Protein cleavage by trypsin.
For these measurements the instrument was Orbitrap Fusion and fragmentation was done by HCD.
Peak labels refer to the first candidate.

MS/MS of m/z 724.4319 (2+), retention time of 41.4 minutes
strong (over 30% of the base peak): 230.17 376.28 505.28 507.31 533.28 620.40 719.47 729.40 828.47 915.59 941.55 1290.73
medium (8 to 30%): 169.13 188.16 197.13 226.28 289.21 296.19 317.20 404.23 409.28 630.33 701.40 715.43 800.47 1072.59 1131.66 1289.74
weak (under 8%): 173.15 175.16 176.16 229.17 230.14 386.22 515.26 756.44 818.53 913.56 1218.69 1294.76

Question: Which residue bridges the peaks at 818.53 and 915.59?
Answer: The step is 97.06; proline (P) has residue mass 97.05 and matches it.

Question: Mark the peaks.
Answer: 507.31 y2 | 620.40 y3 | 719.47 y4 | 818.53 y5 | 915.59 y6 | 1131.66 y8 | 317.20 b1 | 404.23 b2 | 533.28 b3 | 630.33 b4 | 729.40 b5 | 828.47 b6 | 941.55 b7 | 1072.59 b8 | 386.22 b2-H2O | 515.26 b3-H2O | 289.21 a1 | 505.28 a3 | 701.40 a5 | 800.47 a6 | 913.56 a7 | 715.43 precursor-H2O^2 | 169.13 internal-PV-CO | 197.13 internal-PV | 296.19 internal-PVV | 409.28 internal-PVVI | 230.17 whole tag

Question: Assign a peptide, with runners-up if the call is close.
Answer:
1. [TMT6plex]-SSEPVVIMK[TMT6plex]	very strong

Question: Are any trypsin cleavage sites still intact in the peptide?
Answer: Zero.

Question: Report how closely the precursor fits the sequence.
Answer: The theoretical value, m/z 724.4334, yields a relative error of -2.0 ppm.

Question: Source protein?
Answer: Proliferation marker protein Ki-67 (MKI67, P46013), residues 3041 to 3049.